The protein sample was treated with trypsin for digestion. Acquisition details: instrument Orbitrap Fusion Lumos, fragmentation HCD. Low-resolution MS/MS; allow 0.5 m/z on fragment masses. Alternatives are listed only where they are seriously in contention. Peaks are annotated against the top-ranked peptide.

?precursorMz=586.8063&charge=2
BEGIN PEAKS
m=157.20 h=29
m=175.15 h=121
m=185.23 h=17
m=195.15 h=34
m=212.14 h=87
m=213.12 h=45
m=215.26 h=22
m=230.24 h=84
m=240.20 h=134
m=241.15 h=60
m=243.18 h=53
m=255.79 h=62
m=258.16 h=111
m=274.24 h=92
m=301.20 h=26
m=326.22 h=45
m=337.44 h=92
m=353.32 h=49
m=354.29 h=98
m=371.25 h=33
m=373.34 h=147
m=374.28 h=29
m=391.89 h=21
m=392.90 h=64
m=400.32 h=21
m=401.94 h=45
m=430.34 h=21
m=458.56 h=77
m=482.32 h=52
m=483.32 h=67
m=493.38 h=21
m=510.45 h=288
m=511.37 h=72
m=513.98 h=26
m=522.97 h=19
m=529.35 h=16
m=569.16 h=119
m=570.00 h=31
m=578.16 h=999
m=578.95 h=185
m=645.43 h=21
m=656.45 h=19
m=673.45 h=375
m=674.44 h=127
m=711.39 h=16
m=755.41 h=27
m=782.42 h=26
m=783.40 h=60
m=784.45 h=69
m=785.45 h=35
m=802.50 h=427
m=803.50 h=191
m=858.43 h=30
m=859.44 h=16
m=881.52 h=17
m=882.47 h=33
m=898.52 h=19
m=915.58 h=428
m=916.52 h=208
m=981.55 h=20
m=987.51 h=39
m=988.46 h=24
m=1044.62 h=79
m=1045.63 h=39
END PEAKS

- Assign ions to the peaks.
  175.15 y1, 274.24 y2, 373.34 y3, 510.45 y4, 255.79 y4^2, 673.45 y5, 337.44 y5^2, 802.50 y6, 401.94 y6^2, 915.58 y7, 1044.62 y8, 258.16 b2, 371.25 b3, 157.20 y1-H2O, 493.38 y4-NH3, 656.45 y5-NH3, 784.45 y6-H2O, 898.52 y7-NH3, 240.20 b2-H2O, 353.32 b3-H2O, 354.29 b3-NH3, 482.32 b4-H2O, 483.32 b4-NH3, 645.43 b5-H2O, 782.42 b6-H2O, 783.40 b6-NH3, 881.52 b7-H2O, 882.47 b7-NH3, 981.55 b8-NH3, 230.24 a2, 578.16 p-H2O^2, 374.28 y3 isotope, 511.37 y4 isotope, 674.44 y5 isotope, 803.50 y6 isotope, 916.52 y7 isotope, 1045.63 y8 isotope

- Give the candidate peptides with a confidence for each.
  QEIEYHVVR, very strong

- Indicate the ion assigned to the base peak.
  At m/z 578.16: p-H2O^2, corresponding to the whole peptide after loss of water.

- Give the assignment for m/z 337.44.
  That peak, m/z 337.44, is y5^2: the last 5 residues (YHVVR), charge 2+.

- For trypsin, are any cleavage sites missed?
  It has none.

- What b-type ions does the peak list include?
  b2 and b3.